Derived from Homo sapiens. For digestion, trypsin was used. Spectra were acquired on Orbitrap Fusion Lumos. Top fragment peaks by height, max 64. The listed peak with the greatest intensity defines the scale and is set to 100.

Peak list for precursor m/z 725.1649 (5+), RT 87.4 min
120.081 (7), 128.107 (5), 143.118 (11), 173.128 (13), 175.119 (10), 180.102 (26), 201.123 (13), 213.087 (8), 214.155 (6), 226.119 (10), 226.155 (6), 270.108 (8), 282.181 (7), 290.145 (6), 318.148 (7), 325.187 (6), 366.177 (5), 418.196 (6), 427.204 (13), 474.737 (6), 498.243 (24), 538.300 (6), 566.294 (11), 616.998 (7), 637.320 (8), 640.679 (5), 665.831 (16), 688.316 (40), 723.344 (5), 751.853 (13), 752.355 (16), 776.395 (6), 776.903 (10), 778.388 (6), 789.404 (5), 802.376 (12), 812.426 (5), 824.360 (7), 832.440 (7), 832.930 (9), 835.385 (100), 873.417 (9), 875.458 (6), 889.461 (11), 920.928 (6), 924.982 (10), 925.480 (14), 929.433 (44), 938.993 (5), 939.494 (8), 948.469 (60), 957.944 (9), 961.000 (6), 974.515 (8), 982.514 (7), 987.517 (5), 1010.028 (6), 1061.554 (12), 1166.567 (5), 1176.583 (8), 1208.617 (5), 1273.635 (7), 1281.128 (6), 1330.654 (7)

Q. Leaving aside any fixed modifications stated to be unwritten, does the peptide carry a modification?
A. Yes, report oxidation to kynurenine on W28.

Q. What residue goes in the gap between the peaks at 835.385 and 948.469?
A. They sit 113.084 apart, and that matches leucine or isoleucine (L/I) (residue mass 113.084).

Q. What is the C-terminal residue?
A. Arginine [R].

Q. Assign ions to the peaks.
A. imm F 120.081, a2 173.128, y1 175.119, b2 201.123, internal PD 213.087, internal PQ 226.119, internal DGP 270.108, b3-H2O 282.181, y2 290.145, internal PQV 325.187, internal VEH 366.177, y6^2 418.196, y3 427.204, y7^2 474.737, y4 498.243, a5 538.300, b5 566.294, y10^2 637.320, y11^2 665.831, y5 688.316, y12^2 723.344, y13^2 751.853, y13^2 13C 752.355, internal PDIIFW(kyn) 776.395, b13^2 776.903, y14^2 802.376, y6 835.385, y16^2 873.417, b15^2 889.461, b16^2 938.993, b16^2 13C 939.494, y7 948.469, b17^2 974.515, b18^2 1010.028, y8 1061.554, b22-NH3^2 1166.567, y9 1176.583, y10 1273.635, b24^2 1281.128, y11 1330.654

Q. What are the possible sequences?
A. VTVEHPDKLEEKFPQVAATGDGPDIIFW(kyn)AHDR
Chance of being right: 90%

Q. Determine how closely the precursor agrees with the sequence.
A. m/z (calc) = 725.1653; error = -0.5 ppm.

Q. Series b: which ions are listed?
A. b2, b5, b13, b15, b16, b17, b18 and b24.

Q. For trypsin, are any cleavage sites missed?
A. Cleavage was missed after K8 and K12, for a total of 2.

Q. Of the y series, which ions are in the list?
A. y1, y2, y3, y4, y5, y6, y7, y8, y9, y10, y11, y12, y13, y14 and y16.